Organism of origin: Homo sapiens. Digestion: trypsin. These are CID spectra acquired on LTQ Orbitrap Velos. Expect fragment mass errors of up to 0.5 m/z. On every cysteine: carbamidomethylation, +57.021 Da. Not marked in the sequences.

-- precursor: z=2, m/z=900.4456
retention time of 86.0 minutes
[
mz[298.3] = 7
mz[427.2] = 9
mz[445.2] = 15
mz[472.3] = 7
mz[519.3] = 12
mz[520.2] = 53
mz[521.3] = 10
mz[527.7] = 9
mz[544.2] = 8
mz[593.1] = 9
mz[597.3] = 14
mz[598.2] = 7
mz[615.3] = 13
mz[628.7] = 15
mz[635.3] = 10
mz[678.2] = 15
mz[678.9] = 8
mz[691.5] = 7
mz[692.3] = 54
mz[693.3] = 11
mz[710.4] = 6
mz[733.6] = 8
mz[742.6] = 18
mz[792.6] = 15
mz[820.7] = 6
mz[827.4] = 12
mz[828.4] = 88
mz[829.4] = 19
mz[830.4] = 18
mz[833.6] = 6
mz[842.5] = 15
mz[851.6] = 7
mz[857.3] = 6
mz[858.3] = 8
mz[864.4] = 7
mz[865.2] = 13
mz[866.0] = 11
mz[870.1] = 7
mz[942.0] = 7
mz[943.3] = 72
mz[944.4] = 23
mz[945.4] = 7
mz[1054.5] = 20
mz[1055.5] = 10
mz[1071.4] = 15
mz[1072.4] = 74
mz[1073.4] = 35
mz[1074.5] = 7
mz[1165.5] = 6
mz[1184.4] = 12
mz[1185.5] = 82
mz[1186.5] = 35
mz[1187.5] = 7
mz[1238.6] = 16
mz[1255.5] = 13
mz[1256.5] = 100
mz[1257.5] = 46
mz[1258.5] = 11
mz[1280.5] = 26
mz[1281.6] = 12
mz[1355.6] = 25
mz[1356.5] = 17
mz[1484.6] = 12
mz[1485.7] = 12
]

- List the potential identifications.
  DTVEVALEDK(+8.01)GDSTFR(+10.01) (confidence 99%)

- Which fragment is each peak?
  b4-H2O	427.2
b4	445.2
y8²⁺	472.3
y4	520.2
y4 M+1	521.3
y9-H2O²⁺	527.7
b5	544.2
y10²⁺	593.1
b6-H2O	597.3
b6	615.3
y11²⁺	628.7
y5	635.3
y6	692.3
y6 M+1	693.3
b7-H2O	710.4
y14²⁺	792.6
y7	828.4
y7 M+1	829.4
b8	857.3
y8	943.3
y8 M+1	944.4
y9-H2O	1054.5
y9-H2O M+1	1055.5
y9	1072.4
y9 M+1	1073.4
b11	1165.5
y10	1185.5
y10 M+1	1186.5
y11-H2O	1238.6
y11	1256.5
y11 M+1	1257.5
b12	1280.5
b12 M+1	1281.6
y12	1355.6
y12 M+1	1356.5
y13	1484.6
y13 M+1	1485.7

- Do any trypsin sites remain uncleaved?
  Zero.

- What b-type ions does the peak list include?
  b4, b5, b6, b8, b11 and b12.

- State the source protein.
  Filamin-C (FLNC, Q14315), residues 422 to 437.